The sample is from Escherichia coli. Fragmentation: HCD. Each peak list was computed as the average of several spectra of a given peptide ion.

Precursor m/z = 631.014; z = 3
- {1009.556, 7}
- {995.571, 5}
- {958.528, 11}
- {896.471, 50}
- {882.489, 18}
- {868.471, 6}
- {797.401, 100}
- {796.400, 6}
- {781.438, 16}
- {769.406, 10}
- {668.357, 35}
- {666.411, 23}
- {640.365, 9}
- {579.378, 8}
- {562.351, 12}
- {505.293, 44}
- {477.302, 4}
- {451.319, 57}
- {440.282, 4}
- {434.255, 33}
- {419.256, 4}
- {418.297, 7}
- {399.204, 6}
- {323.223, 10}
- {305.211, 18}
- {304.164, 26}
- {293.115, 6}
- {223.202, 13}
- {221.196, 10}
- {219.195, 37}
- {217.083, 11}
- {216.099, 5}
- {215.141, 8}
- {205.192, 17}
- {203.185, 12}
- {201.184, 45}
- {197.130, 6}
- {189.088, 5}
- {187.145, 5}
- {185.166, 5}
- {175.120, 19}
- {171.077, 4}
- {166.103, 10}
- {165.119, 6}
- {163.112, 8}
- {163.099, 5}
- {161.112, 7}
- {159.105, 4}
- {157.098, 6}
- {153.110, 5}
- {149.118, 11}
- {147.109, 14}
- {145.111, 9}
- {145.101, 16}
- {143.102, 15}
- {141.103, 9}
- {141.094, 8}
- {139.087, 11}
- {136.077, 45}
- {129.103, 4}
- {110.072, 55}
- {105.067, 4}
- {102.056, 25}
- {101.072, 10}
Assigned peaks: 451.319 y1, 579.378 y2, 666.411 y3, 781.438 y4, 882.489 y5, 995.571 y6, 434.255 b1, 505.293 b2, 668.357 b3, 797.401 b4, 896.471 b5, 1009.556 b6, 562.351 y2-NH3, 477.302 a2, 640.365 a3, 769.406 a4, 868.471 a5, 187.145 int(LT-CO), 189.088 int(TD-CO), 197.130 int(LT-H2O), 215.141 int(LT), 216.099 int(SQ), 217.083 int(TD), 293.115 int(YE), 101.072 imm Q, 102.056 imm E, 136.077 imm Y, 305.211 tag ion
Assignment: [iTRAQ8plex]-EAYEVLTDSQK[iTRAQ8plex] (confident)
PTMs: an iTRAQ 8-plex tag on the N-terminus and an iTRAQ 8-plex tag on K11 | Elemental formula: C69[13C]14H135N19[15N]2O28 | Theoretical neutral mass: 1890.0196 Da | Bond coverage: 10 of 10 | Source protein: Chaperone protein DnaJ (dnaJ, P08622)